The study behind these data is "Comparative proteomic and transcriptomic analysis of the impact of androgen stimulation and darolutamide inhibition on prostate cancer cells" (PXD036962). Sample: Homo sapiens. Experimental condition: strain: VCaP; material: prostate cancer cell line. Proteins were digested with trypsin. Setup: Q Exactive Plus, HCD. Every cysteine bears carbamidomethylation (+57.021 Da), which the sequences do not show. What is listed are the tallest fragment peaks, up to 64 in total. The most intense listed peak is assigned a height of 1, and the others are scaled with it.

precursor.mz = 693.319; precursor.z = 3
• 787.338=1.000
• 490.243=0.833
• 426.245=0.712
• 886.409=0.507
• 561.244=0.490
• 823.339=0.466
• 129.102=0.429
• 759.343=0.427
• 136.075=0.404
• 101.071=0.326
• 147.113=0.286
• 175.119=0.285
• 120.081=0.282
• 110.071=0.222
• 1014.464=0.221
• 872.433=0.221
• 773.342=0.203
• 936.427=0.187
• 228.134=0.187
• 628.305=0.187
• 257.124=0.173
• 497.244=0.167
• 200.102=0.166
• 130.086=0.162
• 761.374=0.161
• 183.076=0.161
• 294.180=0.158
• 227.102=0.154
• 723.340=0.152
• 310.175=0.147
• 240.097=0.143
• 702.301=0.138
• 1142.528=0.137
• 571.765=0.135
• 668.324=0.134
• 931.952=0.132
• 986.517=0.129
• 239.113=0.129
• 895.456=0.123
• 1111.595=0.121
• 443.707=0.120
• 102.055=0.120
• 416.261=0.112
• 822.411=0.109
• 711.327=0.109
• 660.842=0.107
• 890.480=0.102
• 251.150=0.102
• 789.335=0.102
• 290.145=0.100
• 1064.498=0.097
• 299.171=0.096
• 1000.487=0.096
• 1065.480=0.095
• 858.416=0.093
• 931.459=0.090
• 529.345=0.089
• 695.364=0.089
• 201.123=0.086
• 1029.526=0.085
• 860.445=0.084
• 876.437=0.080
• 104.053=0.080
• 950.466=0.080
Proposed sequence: RAM(ox)ADPEVQQIMSDPAM(ox)R
Assignment confidence: fairly high, 90%
PTMs: oxidation on M3 and oxidation on M17 | Formula: C83H140N26O30S3 | Monoisotopic mass: 2076.9391 Da | Intensity explained: 54% | Bonds covered: 8 of 17 | Source protein: Stress-induced-phosphoprotein 1 (STIP1, P31948) | Protein positions: 488-505 | Organism: Homo sapiens | Measured neutral mass: 2076.935 Da
Fragment assignments: imm(Q) (101.071), imm(E) (102.055), imm(M) (104.053), y1 (175.119), y4-CH4SO (426.245), b8²⁺ (443.707), y4 (490.243), b5-CH4SO (497.244), b5 (561.244), b10²⁺ (571.765), b11²⁺ (628.305), b7-CH4SO (723.340), a7 (759.343), b7 (787.338), b8-CH4SO (822.411), y7 (823.339), a8 (858.416), y8-CH4SO (872.433), b8 (886.409), y8 (936.427), b9-CH4SO (950.466), y9-CH4SO (1000.487), b9 (1014.464), b10 (1142.528)